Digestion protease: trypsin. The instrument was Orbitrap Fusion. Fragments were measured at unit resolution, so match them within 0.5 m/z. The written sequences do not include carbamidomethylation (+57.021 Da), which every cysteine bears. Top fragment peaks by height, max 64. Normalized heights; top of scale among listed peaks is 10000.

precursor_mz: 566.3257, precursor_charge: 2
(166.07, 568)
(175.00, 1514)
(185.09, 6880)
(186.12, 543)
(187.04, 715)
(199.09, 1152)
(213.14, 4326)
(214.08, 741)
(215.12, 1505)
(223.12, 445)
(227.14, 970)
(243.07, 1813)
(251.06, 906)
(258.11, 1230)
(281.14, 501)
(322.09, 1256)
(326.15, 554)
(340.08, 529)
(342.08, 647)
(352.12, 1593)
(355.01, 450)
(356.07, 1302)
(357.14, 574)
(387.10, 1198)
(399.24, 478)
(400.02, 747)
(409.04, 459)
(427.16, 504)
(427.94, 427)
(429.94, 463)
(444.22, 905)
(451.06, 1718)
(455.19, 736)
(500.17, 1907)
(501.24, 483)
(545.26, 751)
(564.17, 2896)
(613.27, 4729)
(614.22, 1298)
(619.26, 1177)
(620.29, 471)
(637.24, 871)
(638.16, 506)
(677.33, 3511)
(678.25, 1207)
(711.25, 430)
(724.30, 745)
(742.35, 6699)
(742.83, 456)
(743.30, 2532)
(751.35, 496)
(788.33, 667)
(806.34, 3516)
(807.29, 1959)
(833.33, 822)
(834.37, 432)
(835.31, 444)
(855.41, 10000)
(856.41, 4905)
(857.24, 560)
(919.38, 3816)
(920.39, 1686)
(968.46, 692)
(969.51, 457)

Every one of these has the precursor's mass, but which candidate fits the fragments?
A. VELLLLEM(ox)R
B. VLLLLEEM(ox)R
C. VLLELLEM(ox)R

C
b and y ion matches: 7 for A, 7 for B and 10 for C.

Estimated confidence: near certain
Fragment annotation:
175.00  y1
322.09  y2
451.06  y3
564.17  y4
677.33  y5
806.34  y6
919.38  y7
213.14  b2
326.15  b3
455.19  b4
788.33  y6-H2O
185.09  a2
678.25  y5 iso1
807.29  y6 iso1
920.39  y7 iso1